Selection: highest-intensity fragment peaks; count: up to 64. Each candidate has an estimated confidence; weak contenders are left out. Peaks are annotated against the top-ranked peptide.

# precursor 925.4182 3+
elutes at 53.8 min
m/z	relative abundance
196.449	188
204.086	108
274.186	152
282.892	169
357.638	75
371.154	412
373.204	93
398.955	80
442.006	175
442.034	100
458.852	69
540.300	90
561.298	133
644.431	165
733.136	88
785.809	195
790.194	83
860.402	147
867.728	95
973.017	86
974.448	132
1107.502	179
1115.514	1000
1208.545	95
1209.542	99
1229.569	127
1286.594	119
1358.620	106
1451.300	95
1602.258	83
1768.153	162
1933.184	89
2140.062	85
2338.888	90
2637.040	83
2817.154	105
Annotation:
ion	m/z
y2 +VR	274.186
y5 +SAE	561.298
y12	1229.569
y13 +G	1286.594
y17^2	860.402
y19^2 +PM	974.448
y23^2	1115.514
y25^2 +GE	1208.545
internal-PSGE	371.154
Possible identities:
1) SSPSGEPGGAPMPHQAGPGGVDQDSAEVR (prob. 0.90)
Mods: none
Precursor mass error: -1.2 ppm
Cleavages seen: 8 of 28
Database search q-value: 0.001
Taxon: Sparus aurata
Neutral mass: 2773.233 Da

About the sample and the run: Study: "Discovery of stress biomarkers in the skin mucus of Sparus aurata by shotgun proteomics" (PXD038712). Sample from Sparus aurata. Skin mucus diluted, solubilised with DTT/EDTA buffer, cleaned up with a 2D clean-up kit, SP3 preparation, trypsin/LysC digestion; nanoLC C18 (50 cm) on Q Exactive, positive DDA top-10 HCD. Sample details: material: skin mucus; treatment: hypoxia. Digest: trypsin. Spectra from Q Exactive.